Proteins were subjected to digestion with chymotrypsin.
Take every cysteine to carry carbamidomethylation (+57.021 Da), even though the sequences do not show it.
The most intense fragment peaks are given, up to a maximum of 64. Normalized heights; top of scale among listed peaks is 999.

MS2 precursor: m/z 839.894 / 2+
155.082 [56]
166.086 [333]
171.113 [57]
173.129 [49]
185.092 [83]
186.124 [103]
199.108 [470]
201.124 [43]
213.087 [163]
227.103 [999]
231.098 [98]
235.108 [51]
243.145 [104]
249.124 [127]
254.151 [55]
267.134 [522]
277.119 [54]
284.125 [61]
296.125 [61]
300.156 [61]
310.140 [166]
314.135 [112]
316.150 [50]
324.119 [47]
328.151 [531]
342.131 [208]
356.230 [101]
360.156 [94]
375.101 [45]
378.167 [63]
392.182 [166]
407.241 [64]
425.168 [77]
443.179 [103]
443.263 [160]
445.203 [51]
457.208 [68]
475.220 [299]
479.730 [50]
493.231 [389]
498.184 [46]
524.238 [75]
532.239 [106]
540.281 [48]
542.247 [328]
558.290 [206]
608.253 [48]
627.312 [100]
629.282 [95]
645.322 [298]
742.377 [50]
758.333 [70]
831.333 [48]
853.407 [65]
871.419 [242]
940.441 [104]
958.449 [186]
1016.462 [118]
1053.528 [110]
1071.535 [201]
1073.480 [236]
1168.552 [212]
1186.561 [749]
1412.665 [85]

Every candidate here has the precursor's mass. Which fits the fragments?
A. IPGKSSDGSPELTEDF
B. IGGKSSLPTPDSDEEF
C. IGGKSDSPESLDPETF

Answer C: IGGKSDSPESLDPETF.

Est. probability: 99%
Assignments: y1+ 166.086, y2+ 267.134, y4+ 493.231, y5+ 608.253, b2+ 171.113, b4+ 356.230, b5+ 443.263, b6+ 558.290, b7+ 645.322, b8+ 742.377, b9+ 871.419, b10+ 958.449, b10++ 479.730, b11+ 1071.535, b12+ 1186.561, b14+ 1412.665, y2-H2O+ 249.124, y3-H2O+ 378.167, y4-H2O+ 475.220, y9-H2O+ 1016.462, b6-H2O+ 540.281, b7-H2O+ 627.312, b9-H2O+ 853.407, b10-H2O+ 940.441, b11-H2O+ 1053.528, b12-H2O+ 1168.552, int. SL-CO 173.129, int. SP 185.092, int. GK 186.124, int. PE-CO 199.108, int. SL 201.124, int. DP 213.087, int. PE 227.103, int. ET 231.098, int. GGK 243.145, int. SPE-H2O 296.125, int. PET-H2O 310.140, int. SPE 314.135, int. SLD 316.150, int. DPE-H2O 324.119, int. PET 328.151, int. DPE 342.131, int. DPET 443.179, int. PESLD 542.247